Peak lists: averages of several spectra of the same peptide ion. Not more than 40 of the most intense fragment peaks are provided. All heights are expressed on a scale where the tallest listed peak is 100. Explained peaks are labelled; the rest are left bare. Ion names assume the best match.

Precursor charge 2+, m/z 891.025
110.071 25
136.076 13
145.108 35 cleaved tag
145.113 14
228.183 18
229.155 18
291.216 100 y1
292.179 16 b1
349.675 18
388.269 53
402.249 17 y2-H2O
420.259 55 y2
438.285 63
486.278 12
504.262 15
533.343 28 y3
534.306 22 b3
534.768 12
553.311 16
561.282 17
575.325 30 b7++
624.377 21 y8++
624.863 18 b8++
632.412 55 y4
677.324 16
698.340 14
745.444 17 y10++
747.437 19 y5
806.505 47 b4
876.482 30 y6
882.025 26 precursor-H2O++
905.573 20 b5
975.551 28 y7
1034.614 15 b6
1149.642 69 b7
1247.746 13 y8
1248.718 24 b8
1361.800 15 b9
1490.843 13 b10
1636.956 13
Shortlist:
#1 (itraq4)-FLEK(itraq4)VEDVIEK(itraq4) (99%)
Mods: an iTRAQ 4-plex tag on the N-terminus, an iTRAQ 4-plex tag on K4 and an iTRAQ 4-plex tag on K11
Formula: C74[13C]9H137N16[15N]3O23
Monoisotopic mass: 1780.0348 Da
Share of listed intensity explained: 68%
Bonds covered: 9 of 10
Taxon: Plasmodium falciparum
Residues whose order the peaks leave open: L2-E3

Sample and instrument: The sample was obtained from Plasmodium falciparum. How were the ions fragmented? By HCD.